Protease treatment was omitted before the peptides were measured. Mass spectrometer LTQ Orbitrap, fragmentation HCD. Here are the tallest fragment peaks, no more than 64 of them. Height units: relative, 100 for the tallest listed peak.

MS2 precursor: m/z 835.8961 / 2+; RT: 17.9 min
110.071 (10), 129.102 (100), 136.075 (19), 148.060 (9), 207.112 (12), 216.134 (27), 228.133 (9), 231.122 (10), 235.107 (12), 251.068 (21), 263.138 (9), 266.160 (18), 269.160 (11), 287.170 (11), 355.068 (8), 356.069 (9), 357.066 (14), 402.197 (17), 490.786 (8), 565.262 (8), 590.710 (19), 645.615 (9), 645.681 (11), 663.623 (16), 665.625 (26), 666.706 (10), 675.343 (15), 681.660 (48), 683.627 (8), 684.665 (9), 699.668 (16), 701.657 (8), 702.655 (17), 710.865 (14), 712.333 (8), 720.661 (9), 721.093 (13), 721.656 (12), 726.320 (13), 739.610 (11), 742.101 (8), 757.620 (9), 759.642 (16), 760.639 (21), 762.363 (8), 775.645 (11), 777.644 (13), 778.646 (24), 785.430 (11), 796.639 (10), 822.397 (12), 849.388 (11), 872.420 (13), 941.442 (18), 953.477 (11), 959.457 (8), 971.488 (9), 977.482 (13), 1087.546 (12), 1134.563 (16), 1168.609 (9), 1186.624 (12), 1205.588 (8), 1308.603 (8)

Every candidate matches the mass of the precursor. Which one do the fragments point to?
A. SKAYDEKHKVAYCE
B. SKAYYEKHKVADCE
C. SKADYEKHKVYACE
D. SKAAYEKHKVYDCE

Pick C, SKADYEKHKVYACE.

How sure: near certain
Peak assignments: 216.134 = b2; 251.068 = y2; 136.075 = Y immonium; 941.442 = b8-H2O; 402.197 = b4; 675.343 = b11^2; 710.865 = b12^2; 977.482 = y8; 1186.624 = b10; 1087.546 = b9; 822.397 = b7; 287.170 = b3; 269.160 = b3-H2O; 849.388 = y7; 110.071 = H immonium; 148.060 = y1; 1168.609 = b10-H2O; 712.333 = y6; 762.363 = b13^2; 959.457 = b8; 565.262 = b5